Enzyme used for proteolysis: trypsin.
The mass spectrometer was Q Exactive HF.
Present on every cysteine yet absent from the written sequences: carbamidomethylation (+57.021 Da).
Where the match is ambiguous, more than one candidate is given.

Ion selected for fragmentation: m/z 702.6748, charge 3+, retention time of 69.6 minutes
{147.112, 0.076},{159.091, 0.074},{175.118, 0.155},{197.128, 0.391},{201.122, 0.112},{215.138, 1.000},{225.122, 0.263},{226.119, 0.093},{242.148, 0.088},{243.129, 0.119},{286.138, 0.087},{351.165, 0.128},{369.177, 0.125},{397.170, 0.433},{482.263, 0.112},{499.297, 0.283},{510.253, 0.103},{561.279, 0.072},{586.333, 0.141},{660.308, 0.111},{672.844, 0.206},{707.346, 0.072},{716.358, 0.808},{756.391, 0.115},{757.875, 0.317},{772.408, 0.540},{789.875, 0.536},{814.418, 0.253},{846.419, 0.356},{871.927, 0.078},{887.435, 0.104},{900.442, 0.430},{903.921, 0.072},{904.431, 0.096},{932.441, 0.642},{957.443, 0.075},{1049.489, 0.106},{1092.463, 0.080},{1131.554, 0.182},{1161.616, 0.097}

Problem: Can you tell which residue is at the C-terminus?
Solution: Arginine, R.

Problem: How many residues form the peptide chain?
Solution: Its length is 18 residues.

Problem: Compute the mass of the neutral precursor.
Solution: 2105.003 Da [(m/z − 1.00728) × 3].

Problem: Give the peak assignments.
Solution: 175.118 is y1 +R | 499.297 is y4 +PQV | 586.333 is y5 +S | 772.408 is y6 +W | 887.435 is y7 +D | 1131.554 is y9 +PF | 672.844 is y11^2 +GR | 716.358 is y12^2 +S | 789.875 is y13^2 +M(ox) | 846.419 is y14^2 +L | 932.441 is y16^2 +GD | 707.346 is y12-H2O^2 | 757.875 is y13-CH4SO^2 | 814.418 is y14-CH4SO^2 | 900.442 is y16-CH4SO^2 | 225.122 is b2-H2O | 397.170 is b4-H2O | 510.253 is b5-H2O | 957.443 is b9-H2O | 215.138 is a2 | 226.119 is PQ internal | 286.138 is IGD internal | 159.091 is imm. W

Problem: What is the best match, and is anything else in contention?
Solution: EIGDLM(ox)SGRPFDWSPQVR (confident)

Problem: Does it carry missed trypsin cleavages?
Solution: Zero.

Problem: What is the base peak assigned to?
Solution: What appears at m/z 215.138 is a2, namely the first 2 residues (EI), charge 1+, minus CO.